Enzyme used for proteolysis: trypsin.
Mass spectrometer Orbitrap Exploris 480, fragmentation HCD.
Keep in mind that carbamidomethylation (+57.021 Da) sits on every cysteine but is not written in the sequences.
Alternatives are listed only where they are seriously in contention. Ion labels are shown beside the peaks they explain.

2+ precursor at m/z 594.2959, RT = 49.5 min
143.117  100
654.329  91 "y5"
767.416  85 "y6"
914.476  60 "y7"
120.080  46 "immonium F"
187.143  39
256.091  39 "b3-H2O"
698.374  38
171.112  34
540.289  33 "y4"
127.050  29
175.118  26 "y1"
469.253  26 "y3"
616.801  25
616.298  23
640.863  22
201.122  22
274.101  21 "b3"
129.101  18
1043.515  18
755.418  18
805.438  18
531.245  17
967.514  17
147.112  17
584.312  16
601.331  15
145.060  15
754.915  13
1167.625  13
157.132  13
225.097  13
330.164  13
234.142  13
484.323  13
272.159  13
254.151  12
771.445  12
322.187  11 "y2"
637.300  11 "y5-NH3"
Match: GTDFLNAFFR, probability 99%
Elemental formula: C56H78N14O15
Theoretical neutral mass: 1186.5771 Da
Mass error: +0.1 ppm
Matched intensity: 42%
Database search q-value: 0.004
Neutral mass: 1186.577 Da
Order taken from the database: G1-D3